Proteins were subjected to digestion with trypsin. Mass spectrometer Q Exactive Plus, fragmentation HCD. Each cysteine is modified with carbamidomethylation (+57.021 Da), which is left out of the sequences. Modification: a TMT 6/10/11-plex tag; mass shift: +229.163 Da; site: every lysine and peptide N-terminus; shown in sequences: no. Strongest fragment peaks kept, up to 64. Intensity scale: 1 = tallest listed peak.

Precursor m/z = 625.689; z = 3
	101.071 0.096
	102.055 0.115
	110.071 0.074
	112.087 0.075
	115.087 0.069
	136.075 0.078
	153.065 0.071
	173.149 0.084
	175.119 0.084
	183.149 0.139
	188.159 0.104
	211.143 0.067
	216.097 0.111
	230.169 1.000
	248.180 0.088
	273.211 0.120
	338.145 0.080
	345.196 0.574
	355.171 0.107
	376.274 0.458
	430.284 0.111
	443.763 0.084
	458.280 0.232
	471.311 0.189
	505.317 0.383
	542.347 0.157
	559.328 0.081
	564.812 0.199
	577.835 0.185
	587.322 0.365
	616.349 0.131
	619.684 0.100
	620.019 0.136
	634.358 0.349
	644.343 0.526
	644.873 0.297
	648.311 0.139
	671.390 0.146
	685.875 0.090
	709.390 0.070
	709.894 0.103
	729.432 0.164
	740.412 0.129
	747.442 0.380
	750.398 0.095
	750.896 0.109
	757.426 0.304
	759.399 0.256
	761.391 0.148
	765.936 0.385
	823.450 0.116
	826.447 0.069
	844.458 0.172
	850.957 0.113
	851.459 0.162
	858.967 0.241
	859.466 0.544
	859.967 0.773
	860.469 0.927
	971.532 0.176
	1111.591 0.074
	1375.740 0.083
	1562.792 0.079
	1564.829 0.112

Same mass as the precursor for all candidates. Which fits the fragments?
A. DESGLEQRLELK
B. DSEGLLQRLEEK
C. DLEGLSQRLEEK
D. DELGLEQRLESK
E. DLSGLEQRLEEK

C; DLEGLSQRLEEK. Matches among the b and y ions: 4 for A, 10 for B, 16 for C, 8 for D and 12 for E.

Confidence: 99%
Explained peaks: 230.169 whole tag | 345.196 b1 | 644.343 b4 | 376.274 y1 | 765.936 y11²⁺ | 505.317 y2 | 747.442 y4 | 587.322 b3 | 634.358 y3 | 757.426 b5 | 644.873 y9²⁺ | 458.280 b2 | 564.812 b8²⁺ | 844.458 b6 | 729.432 y4-H2O | 620.019 precursor-NH3³⁺ | 616.349 y3-H2O | 102.055 E immonium | 430.284 a2 | 216.097 SQ internal | 750.896 b11²⁺ M+1 | 709.894 y10²⁺ M+1 | 619.684 precursor-H2O³⁺ | 101.071 Q immonium | 750.398 b11²⁺ | 685.875 b10²⁺ | 443.763 y5-NH3²⁺ | 559.328 a3 | 112.087 R-NH3 immonium | 1111.591 b8-NH3 | 709.390 y10²⁺ | 826.447 b6-H2O